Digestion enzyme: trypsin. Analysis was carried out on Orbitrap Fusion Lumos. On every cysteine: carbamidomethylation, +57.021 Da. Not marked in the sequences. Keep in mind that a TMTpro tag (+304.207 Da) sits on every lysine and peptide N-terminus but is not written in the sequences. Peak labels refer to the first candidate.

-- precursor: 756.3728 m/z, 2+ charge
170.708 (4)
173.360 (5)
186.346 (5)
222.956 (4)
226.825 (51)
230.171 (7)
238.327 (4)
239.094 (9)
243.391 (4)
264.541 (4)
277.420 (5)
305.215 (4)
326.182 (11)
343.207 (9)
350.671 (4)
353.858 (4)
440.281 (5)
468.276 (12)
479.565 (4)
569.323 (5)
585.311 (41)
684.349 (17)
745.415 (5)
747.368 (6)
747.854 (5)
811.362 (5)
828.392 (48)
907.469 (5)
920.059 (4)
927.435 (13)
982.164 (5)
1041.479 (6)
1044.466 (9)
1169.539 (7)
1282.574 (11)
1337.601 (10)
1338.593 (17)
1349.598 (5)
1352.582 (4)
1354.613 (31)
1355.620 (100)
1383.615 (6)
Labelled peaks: 305.215 is whole tag | 326.182 is y3-NH3 | 343.207 is y3 | 350.671 is y6(2+) | 440.281 is a1 | 468.276 is b1 | 569.323 is b2 | 585.311 is y5 | 684.349 is b3 | 747.368 is prec-H2O(2+) | 747.854 is prec-NH3(2+) | 811.362 is y7-NH3 | 828.392 is y7 | 927.435 is b5 | 1041.479 is b6 | 1044.466 is y9 | 1169.539 is b7
Match: YTDQDNQPAR, confident, 99%
Chemical formula: C57[13C]7H99N17[15N]2O23 | Monoisotopic mass: 1510.7337 Da | Precursor mass error: -1.7 ppm | Explained intensity: 40% | Cleavages seen: 7 of 9 | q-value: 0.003 | Measured neutral mass: 1510.731 Da